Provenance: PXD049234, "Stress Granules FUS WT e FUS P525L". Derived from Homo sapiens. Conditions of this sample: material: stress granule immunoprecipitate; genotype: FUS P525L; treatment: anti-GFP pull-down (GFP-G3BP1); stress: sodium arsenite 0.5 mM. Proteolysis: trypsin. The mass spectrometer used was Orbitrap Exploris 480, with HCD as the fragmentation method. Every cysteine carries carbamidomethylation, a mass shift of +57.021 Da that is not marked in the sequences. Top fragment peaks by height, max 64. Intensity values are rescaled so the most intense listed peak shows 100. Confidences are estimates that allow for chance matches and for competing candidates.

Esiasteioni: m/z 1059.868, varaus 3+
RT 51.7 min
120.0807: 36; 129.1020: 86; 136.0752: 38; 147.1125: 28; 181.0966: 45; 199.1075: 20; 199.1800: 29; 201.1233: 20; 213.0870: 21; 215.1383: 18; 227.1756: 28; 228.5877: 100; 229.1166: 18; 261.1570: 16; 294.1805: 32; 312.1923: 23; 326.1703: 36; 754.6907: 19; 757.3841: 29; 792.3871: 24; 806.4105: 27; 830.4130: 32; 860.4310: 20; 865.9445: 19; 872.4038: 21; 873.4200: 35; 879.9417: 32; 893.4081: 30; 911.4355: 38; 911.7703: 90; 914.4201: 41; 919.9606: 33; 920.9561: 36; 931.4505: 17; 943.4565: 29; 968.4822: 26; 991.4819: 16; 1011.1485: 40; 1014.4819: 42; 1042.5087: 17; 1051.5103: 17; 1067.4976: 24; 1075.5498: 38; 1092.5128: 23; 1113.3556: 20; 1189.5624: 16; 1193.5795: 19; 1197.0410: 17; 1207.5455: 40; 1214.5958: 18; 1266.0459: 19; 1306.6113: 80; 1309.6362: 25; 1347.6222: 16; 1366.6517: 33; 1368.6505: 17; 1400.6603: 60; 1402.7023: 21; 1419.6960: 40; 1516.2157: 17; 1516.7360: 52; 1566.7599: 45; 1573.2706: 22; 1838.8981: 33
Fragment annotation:
147.1125 y1+ +K
261.1570 y2+ +N
860.4310 y7+
991.4819 y8+ +M
1092.5128 y9+ +T
1207.5455 y10+ +D
1306.6113 y11+ +V
1419.6960 y12+ +I
1566.7599 y13+ +F
914.4201 b8+
1042.5087 b9+ +K
806.4105 b14++
879.9417 b15++ +F
1516.2157 b26++
129.1020 y1-H2O+
1516.7360 y26-NH3++
120.0807 b2-H2O++
Candidates, best first:
  KQDENEGIKVEDLLFIVDTMLEEVENK (confidence 0.90)
Modified residues: none
Elemental formula: C138H225N33O50S
Matched intensity: 31%
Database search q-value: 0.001
Protein's organism: Homo sapiens
Measured neutral mass: 3176.582 Da